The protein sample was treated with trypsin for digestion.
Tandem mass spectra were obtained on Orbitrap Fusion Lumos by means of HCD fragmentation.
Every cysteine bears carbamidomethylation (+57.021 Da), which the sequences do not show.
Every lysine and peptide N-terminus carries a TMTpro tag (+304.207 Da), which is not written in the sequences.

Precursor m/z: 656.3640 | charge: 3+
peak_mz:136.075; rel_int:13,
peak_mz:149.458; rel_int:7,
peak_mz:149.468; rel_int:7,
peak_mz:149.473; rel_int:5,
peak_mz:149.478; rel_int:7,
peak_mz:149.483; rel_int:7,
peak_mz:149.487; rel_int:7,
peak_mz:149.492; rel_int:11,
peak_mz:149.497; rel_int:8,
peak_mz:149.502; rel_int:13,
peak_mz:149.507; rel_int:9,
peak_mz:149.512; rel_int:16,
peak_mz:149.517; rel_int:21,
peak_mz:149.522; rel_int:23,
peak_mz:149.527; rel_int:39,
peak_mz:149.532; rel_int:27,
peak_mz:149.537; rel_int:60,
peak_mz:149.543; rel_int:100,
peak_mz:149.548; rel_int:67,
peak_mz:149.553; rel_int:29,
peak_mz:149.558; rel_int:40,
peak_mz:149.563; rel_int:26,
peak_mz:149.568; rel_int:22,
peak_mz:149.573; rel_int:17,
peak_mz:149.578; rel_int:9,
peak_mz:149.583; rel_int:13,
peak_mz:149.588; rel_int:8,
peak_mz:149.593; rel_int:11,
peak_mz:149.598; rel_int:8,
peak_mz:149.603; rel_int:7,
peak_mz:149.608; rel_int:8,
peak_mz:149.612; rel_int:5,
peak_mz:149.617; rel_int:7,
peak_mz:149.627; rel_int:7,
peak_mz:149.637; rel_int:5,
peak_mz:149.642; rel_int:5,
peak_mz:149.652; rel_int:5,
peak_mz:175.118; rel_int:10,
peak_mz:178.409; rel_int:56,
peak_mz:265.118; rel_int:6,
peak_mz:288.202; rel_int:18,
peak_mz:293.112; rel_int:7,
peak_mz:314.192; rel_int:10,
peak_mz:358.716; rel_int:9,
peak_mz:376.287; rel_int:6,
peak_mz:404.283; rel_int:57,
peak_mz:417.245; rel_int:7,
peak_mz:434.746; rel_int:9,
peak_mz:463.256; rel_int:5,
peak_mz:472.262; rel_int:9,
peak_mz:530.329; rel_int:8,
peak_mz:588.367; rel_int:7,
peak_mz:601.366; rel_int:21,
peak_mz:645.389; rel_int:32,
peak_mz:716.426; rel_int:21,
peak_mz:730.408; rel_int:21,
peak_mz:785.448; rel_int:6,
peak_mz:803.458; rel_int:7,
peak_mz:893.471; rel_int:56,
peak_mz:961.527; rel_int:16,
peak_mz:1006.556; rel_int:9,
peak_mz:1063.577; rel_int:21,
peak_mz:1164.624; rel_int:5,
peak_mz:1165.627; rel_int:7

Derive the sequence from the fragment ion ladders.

Precursor (3+) at m/z 656.3640: neutral mass 1966.070 Da.

y ladder, starting at 19.018 for water plus a proton, read from the C-terminus:
y1 175.118: +156.100 = R
y2 288.202: +113.084 = L/I
y3 417.245: +129.043 = E
y4 530.329: +113.084 = L/I
y5 601.366: +71.037 = A
y6 730.408: +129.042 = E
y7 893.471: +163.063 = Y
y8 1006.556: +113.085 = L/I
y9 1063.577: +57.021 = G
y10 1164.624: +101.047 = T
Spacing between the final y ion and MH+: 802.45 = an unassigned stretch

b series, reading in from the N-terminus, initial value a proton (1.007):
b1 404.283: +403.276 = V with the terminal +304.21
b3 588.367: +184.084 = tentatively P + S, order unknown
b4 645.389: +57.022 = G
b5 716.426: +71.037 = A
b6 803.458: +87.032 = S
b8 961.527: +158.069 = tentatively A + S, or G + T, order unknown

The steps fix V[184.084]GASTGLYEALELR, where a mass stands for residues that they leave open. L stands for leucine or isoleucine, which have the same mass.

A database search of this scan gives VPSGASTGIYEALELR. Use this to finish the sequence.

PS weighs 184.085, for the gap of 184.084.
The whole peptide comes to 1966.070 Da, against 1966.070 measured.

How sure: near certain
Peak annotations: 404.28 (b1), 893.47 (y7), 645.39 (b4), 716.43 (b5), 601.37 (y5), 730.41 (y6), 1063.58 (y9), 288.20 (y2), 961.53 (b8), 136.08 (imm. Y), 175.12 (y1), 1006.56 (y8), 530.33 (y4), 588.37 (b3), 417.25 (y3), 803.46 (b6), 1165.63 (y10+i), 785.45 (b6-18), 376.29 (a1), 1164.62 (y10)